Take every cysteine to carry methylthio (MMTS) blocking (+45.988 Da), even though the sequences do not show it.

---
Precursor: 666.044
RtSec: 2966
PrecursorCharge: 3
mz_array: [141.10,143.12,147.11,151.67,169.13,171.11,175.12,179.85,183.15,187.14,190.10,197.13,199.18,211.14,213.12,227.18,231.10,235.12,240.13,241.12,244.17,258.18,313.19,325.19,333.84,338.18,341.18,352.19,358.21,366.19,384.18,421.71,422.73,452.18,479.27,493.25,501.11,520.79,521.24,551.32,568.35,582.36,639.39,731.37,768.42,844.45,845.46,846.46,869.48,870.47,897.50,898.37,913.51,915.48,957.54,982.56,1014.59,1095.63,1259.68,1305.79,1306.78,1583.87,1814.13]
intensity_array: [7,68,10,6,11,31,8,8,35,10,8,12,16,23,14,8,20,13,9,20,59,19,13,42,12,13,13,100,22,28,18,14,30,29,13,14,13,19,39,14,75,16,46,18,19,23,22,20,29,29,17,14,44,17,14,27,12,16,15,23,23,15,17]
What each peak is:
147.11  y1 +K
244.17  y2 +P
358.21  y3 +N
568.35  y5 +PL
639.39  y6 +A
768.42  y7 +E
869.48  y8 +T
982.56  y9 +L
1095.63  y10 +L
1305.79  y12 +PI
913.51  y16²⁺
171.11  b2 +VA
341.18  y3-NH3
551.32  y5-NH3
143.12  a2
325.19  PLN internal
384.18  PE(me)E(me) internal
521.24  PE(me)E(me)H internal
731.37  PE(me)E(me)HPI internal
870.47  y8 13C
Peptide call: VAPE(me)E(me)HPILLTEAPLNPK (prob. 0.85); other (prob. 0.15)
Calculated mass: 1995.1041 Da; Source protein: Actin, muscle isoform X1 (LOC103506086, A0A1S3CVP9); Position in protein: 97-114; Neutral mass: 1995.110 Da

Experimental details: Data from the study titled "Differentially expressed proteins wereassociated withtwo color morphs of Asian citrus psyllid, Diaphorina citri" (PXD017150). The sample comes from Diaphorina citri. The peptides come from proteins digested with trypsin. The mass spectrometer used for acquisition was Q Exactive.